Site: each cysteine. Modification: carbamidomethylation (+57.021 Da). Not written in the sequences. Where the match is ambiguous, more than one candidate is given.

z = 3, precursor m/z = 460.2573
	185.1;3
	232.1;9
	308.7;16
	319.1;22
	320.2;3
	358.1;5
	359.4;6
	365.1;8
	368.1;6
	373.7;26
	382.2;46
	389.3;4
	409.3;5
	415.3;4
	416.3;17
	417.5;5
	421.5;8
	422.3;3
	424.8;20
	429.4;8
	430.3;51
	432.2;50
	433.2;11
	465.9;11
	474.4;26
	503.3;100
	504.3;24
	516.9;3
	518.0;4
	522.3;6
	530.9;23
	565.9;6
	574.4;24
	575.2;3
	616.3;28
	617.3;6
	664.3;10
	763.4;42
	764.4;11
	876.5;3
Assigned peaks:
- y5, 503.3
- y4, 432.2
- b7++, 382.2
- b7, 763.4
- y6, 616.3
- b9++, 474.4
- b11++, 574.4
- y5 iso1, 504.3
- b10++, 530.9
- y3, 319.1
- y6++, 308.7
- b7 iso1, 764.4
- y4 iso1, 433.2
- b6, 664.3
- y2, 232.1
- b3, 365.1
- y6 iso1, 617.3
- y7++, 358.1
- b8, 876.5
Call: LHNNANVIALSGR
Estimated probability: 99%
Modified residues: none
Molecular formula: C58H99N21O18
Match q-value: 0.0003
From protein: Ribose-5-phosphate isomerase (mhp594, Q5ZZW3)
Residues: 99-111
Protein's organism: Mesomycoplasma hyopneumoniae
Observed mass: 1377.750 Da

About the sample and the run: Organisms in this study: Mesomycoplasma hyopneumoniae 232 and Mycoplasma feriruminatoris. Recorded for this sample: strain: 232; material: cells; medium: Hayflick medium without glucose with 0.5% sodium pyruvate; time: 48 h growth. Proteolytic enzyme: trypsin. The mass spectrometer used was LTQ Orbitrap Velos, with CID as the fragmentation method. MS2 resolution: low (0.5 m/z tolerance).